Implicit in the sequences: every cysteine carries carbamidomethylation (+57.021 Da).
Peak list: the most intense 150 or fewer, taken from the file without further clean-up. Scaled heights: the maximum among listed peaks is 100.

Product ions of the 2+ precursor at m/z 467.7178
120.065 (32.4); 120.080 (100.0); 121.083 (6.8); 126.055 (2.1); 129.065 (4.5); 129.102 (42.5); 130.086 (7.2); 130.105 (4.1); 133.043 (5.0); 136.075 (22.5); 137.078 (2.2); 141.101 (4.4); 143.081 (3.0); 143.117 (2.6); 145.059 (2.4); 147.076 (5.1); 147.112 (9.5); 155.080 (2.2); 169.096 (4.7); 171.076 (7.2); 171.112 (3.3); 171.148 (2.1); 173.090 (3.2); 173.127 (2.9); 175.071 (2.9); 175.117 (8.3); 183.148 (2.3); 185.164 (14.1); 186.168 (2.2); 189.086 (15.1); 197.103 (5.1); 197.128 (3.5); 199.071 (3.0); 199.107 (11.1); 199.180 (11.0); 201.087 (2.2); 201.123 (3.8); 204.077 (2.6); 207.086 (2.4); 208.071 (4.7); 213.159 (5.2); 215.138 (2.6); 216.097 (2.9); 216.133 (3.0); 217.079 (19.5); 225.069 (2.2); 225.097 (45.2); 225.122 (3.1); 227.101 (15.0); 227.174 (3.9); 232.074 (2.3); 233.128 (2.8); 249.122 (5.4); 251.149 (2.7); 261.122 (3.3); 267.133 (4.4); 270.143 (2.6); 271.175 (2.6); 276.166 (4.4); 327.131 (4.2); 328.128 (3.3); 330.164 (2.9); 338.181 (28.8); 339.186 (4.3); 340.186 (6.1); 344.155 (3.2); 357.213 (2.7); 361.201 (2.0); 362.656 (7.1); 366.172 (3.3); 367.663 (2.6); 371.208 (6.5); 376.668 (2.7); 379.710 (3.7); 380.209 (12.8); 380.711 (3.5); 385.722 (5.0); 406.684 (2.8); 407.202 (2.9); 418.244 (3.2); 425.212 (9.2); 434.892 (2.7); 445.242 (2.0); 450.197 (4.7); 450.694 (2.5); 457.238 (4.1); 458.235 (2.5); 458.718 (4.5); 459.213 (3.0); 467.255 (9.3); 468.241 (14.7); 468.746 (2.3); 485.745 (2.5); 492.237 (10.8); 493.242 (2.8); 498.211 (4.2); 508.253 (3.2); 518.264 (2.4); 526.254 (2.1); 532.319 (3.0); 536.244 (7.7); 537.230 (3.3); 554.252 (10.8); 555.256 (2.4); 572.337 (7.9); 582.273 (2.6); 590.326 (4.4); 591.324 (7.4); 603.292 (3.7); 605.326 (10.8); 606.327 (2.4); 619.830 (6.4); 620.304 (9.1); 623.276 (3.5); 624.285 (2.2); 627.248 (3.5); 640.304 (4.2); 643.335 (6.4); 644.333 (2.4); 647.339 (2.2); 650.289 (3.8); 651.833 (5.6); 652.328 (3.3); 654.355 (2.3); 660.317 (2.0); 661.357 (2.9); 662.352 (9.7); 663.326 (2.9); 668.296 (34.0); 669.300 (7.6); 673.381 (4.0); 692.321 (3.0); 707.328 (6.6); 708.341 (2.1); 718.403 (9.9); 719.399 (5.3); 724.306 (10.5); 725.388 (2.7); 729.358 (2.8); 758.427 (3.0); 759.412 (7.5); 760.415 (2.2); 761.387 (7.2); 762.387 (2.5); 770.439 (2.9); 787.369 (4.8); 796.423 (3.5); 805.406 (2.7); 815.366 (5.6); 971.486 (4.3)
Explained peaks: {"120.065": "y(1) +T", "267.133": "y(2) +F", "225.097": "b(2) +SH", "338.181": "b(3) +I", "425.212": "b(4) +S", "554.252": "b(5) +E", "668.296": "b(6) +N", "815.366": "b(7) +F", "249.122": "y(2)-H2O", "692.321": "y(6)-H2O", "207.086": "b(2)-H2O", "407.202": "b(4)-H2O", "536.244": "b(5)-H2O", "650.289": "b(6)-H2O", "197.103": "a(2)", "640.304": "a(6)", "787.369": "a(7)", "330.164": "int(ISE)", "120.080": "immonium F", "121.083": "immonium F isotope", "339.186": "b(3) isotope", "555.256": "b(5) isotope", "669.300": "b(6) isotope"}
Proposed peptide: SHISENFT
Posterior probability: 99%
Lower-ranked matches: none close
Formula: C40H59N11O15; Error: +2.0 ppm; Backbone bonds with an ion: 6 of 7; Protein: SEC7 domain-containing protein (agef-1, G5EFH7); Protein positions: 1587-1594; Species: Caenorhabditis elegans; Order not shown by the fragments: S1-H2

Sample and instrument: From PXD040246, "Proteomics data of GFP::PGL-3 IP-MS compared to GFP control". The sample under study is from Caenorhabditis elegans. Conditions of this sample: material: embryos; treatment: heat stress (26 °C); extract: GFP-Trap immunoprecipitation. Digested with trypsin. Fragment spectra were generated by HCD and measured on Orbitrap Exploris 480.